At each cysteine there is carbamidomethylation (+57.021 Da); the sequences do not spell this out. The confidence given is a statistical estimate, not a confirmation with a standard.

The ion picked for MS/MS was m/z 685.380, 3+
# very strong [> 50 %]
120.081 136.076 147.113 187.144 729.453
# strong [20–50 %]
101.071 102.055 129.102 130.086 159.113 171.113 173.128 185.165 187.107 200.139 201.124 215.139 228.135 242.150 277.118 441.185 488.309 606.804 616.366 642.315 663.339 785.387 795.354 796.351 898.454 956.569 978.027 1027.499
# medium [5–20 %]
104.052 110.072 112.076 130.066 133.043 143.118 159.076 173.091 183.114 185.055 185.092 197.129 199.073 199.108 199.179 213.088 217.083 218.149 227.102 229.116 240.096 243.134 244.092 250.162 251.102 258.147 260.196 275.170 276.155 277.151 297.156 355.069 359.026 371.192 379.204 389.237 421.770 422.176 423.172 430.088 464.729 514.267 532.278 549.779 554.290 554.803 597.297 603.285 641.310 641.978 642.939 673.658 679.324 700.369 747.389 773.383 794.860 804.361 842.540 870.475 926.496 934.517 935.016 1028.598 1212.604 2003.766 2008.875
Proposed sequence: VSQERGQLEANLLQVLEK, near certain, 99%
PTMs: none
Formula: C88H152N26O30
Theoretical neutral mass: 2053.1168 Da
Matched intensity: 38%
Backbone bonds with an ion: 13 of 17
From protein: Keratin, type II cytoskeletal 80 (KRT80, Q6KB66)
Residues: 146-163
Protein's organism: Homo sapiens
Precursor neutral mass: 2053.118 Da
Residues whose order the peaks leave open: E4-Q7, L8-E9
Peaks accounted for:
mz,ion
101.071,Imm-Q
102.055,Imm-E
129.102,y1-H2O
130.066,y2-NH3^2+
130.086,y1-NH3
147.113,y1
159.113,a2
187.107,b2
258.147,y2-H2O
276.155,y2
297.156,b3-H2O
371.192,QLE internal
389.237,y3
421.770,y7^2+
488.309,y4
514.267,b9^2+
549.779,b10^2+
606.804,b11^2+
616.366,y5
663.339,b12^2+
729.453,y6
785.387,b7
842.540,y7
870.475,y15^2+
934.517,y16^2+
935.016,y16^2+ 13C
956.569,y8
978.027,y17^2+
1027.499,b9
1212.604,b11

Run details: Material from Homo sapiens was analysed. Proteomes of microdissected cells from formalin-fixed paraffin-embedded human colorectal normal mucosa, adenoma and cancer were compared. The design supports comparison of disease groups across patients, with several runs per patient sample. Digestion: trypsin. The method of fragmentation was HCD.